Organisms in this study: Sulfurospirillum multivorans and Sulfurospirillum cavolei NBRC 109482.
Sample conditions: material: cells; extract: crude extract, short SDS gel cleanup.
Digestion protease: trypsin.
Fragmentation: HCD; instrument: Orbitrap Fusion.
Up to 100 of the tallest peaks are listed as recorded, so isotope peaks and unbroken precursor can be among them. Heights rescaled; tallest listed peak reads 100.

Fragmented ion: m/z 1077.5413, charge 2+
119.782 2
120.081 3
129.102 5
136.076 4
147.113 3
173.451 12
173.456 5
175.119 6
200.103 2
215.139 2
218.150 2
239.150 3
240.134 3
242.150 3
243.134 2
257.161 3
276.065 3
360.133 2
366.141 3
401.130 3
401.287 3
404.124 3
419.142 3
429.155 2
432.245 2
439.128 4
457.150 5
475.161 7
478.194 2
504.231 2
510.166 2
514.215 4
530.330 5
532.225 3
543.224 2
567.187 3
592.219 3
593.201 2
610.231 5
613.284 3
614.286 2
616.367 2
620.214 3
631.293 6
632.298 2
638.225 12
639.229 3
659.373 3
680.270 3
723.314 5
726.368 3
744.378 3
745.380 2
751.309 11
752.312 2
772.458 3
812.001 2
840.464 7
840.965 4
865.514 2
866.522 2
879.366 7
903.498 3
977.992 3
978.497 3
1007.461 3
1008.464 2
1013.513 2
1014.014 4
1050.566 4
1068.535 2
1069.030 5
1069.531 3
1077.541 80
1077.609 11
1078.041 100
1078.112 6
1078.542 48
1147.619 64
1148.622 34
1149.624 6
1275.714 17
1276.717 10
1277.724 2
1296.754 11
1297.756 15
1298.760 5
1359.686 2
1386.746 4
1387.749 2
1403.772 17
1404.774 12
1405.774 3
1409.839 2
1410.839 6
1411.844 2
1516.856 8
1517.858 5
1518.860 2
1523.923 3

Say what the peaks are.
immonium F at 120.08, immonium Y at 136.08, y(1) at 175.12, b(3) at 200.10, internal IE-CO at 215.14, internal IQ at 242.15, internal IE at 243.13, internal QK at 257.16, internal C(cam)D at 276.07, b(4) at 360.13, y(3) at 401.29, internal GAC(cam)D at 404.12, internal C(cam)DY at 439.13, b(5)-H2O at 457.15, b(5) at 475.16, b(9)++ at 504.23, internal AC(cam)DY at 510.17, y(4) at 530.33, a(6) at 610.23, b(6)-H2O at 620.21, b(6) at 638.23, b(6) M+1 at 639.23, y(5) at 659.37, a(7) at 723.31, b(7) at 751.31, b(7) M+1 at 752.31, y(6) at 772.46, y(13)++ at 840.46, y(13)++ M+1 at 840.97, b(8) at 879.37, y(7) at 903.50, y(15)++ at 977.99, y(15)++ M+1 at 978.50, b(9) at 1007.46, b(9) M+1 at 1008.46, y(16)++ at 1013.51, y(16)++ M+1 at 1014.01, y(8) at 1050.57, p-H2O++ at 1068.54, p-NH3++ at 1069.03, p-NH3++ M+1 at 1069.53, p++ at 1077.54, p++ M+1 at 1078.04, p++ M+2 at 1078.54, y(9) at 1147.62, y(9) M+1 at 1148.62, y(9) M+2 at 1149.62, y(10) at 1275.71, y(10) M+1 at 1276.72, y(10) M+2 at 1277.72, y(11)-NH3 at 1386.75, y(11)-NH3 M+1 at 1387.75, y(11) at 1403.77, y(11) M+1 at 1404.77, y(11) M+2 at 1405.77, y(12) at 1516.86, y(12) M+1 at 1517.86, y(12) M+2 at 1518.86

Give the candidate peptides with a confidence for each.
AGAC(cam)DYIQKPFMIEELIR
Confidence: 99%
Competing matches: none
Apparently also in the isolation window: ESDSIVIIPNDKLLAIVDAK (2+, m/z 1077.11): y(1) at 147.11, y(2) at 218.15, b(4) at 419.14, y(4) at 432.25, b(5) at 532.23, y(6) at 616.37, b(6) at 631.29, b(7) at 744.38, y(12) at 1296.75, y(13) at 1409.84